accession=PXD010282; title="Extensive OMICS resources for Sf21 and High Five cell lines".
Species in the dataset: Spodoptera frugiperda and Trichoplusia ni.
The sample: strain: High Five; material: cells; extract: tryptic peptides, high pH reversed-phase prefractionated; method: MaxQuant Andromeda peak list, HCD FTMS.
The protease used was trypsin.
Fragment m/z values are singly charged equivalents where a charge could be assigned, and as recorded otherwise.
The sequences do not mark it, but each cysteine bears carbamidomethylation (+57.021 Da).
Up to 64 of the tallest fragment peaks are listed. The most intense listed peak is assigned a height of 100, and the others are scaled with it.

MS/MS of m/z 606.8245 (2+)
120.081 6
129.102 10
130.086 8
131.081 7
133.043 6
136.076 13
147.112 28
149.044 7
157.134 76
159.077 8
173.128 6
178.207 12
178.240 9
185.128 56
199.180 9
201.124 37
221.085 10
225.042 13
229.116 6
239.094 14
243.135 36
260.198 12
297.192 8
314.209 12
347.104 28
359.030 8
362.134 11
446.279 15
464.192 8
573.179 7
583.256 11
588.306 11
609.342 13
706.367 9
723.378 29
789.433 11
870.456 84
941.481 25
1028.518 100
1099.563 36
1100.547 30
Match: LASAFNYWLK, 99%
Modified residues: none
Chemical formula: C60H85N13O14
Explained intensity: 64%
Backbone bonds with an ion: 9 of 9
Protein match: Geranylgeranyl pyrophosphate synthase (LOC113500426, A0A7E5W8L1)
Taxon: Trichoplusia ni
Labelled peaks: imm. F (120.08); y1-H2O (129.10); y1-NH3 (130.09); AS-CO internal (131.08); imm. Y (136.08); y1 (147.11); a2 (157.13); AS internal (159.08); b2 (185.13); y2 (260.20); y3 (446.28); NYW internal (464.19); y4 (609.34); y5-NH3 (706.37); y5 (723.38); y6 (870.46); y7 (941.48); y8 (1028.52); y9 (1099.56)